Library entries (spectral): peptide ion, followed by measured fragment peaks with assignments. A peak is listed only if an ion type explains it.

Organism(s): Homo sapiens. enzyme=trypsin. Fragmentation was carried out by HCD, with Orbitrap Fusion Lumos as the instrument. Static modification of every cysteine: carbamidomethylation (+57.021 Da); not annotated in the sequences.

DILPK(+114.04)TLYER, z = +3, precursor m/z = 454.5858
136.075 | 15 = imm. Y
175.120 | 38 = y1
201.123 | 83 = a2
229.118 | 35 = b2
467.225 | 27 = y3
510.778 | 100 = y7^2+
681.354 | 38 = y5
923.501 | 23 = y6
Match confidence: 0.99

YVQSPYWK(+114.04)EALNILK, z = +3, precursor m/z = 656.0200
159.091 | 11 = imm. W
216.096 | 8 = internal QS
235.144 | 100 = a2
260.197 | 11 = y2
263.139 | 16 = b2
348.154 | 10 = internal SPY
600.409 | 11 = y5
671.453 | 21 = y6
744.915 | 51 = y11^2+
788.434 | 23 = y12^2+
800.486 | 31 = y7
843.457 | 24 = y13-H2O^2+
1042.626 | 33 = y8
1228.701 | 21 = y9
Match confidence: 0.99

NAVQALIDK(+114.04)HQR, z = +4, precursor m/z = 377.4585
158.092 | 17 = a2
175.118 | 68 = y1
285.158 | 20 = b3
303.177 | 15 = y2
341.691 | 21 = y4^2+
399.209 | 16 = y5^2+
423.216 | 17 = y3-NH3
440.242 | 16 = y3
455.748 | 26 = y6^2+
534.305 | 100 = b9^2+
682.373 | 19 = y4
797.401 | 30 = y5
Match confidence: 0.99

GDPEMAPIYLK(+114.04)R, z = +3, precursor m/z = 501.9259
136.075 | 41 = imm. Y
145.060 | 9 = a2
173.055 | 13 = b2
175.119 | 20 = y1
347.208 | 15 = y4^2+
358.143 | 19 = internal PEM
417.257 | 74 = y2
429.181 | 48 = internal PEMA
452.276 | 15 = y6^2+
526.234 | 25 = internal PEMAP
530.341 | 47 = y3
639.321 | 31 = internal PEMAPI
693.405 | 100 = y4
806.484 | 8 = y5
903.540 | 51 = y6
974.568 | 12 = y7
1105.619 | 17 = y8
Match confidence: 0.99